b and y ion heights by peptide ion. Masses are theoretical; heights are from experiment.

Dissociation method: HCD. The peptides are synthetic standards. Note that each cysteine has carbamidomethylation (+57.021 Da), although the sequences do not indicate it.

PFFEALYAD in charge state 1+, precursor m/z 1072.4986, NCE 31
```text
[245.128,58%] "b(2)"
[368.145,3%] "y(3)"
[392.197,44%] "b(3)"
[521.239,65%] "b(4)"
[592.277,100%] "b(5)"
[705.361,39%] "b(6)"
[868.424,7%] "b(7)"
[939.461,2%] "b(8)"
```

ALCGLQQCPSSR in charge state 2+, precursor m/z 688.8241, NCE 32
```text
[175.119,28%] "y(1)"
[185.128,25%] "b(2)"
[262.151,10%] "y(2)"
[345.159,18%] "b(3)"
[349.183,6%] "y(3)"
[402.181,28%] "b(4)"
[446.236,99%] "y(4)"
[515.265,15%] "b(5)"
[596.763,35%] "y(10)^2+"
[606.266,66%] "y(5)"
[653.306,9%] "y(11)^2+"
[734.325,76%] "y(6)"
[862.384,99%] "y(7)"
[975.468,29%] "y(8)"
[1032.489,100%] "y(9)"
[1192.520,59%] "y(10)"
```

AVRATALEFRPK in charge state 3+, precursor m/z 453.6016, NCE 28
```text
[147.113,2%] "y(1)"
[171.113,2%] "b(2)"
[244.166,4%] "y(2)"
[250.153,4%] "b(5)^2+"
[274.171,11%] "y(4)^2+"
[285.672,5%] "b(6)^2+"
[327.214,2%] "b(3)"
[338.692,6%] "y(5)^2+"
[342.214,2%] "b(7)^2+"
[395.235,17%] "y(6)^2+"
[398.251,3%] "b(4)"
[400.267,7%] "y(3)"
[406.735,1%] "b(8)^2+"
[430.753,2%] "y(7)^2+"
[480.269,2%] "b(9)^2+"
[481.277,3%] "y(8)^2+"
[499.299,10%] "b(5)"
[547.335,53%] "y(4)"
[558.320,11%] "b(10)^2+"
[570.336,100%] "b(6)"
[594.846,5%] "y(10)^2+"
[606.846,2%] "b(11)^2+"
[644.380,3%] "y(11)^2+"
[676.378,68%] "y(5)"
[683.420,32%] "b(7)"
[789.462,11%] "y(6)"
[812.462,8%] "b(8)"
[860.499,2%] "y(7)"
```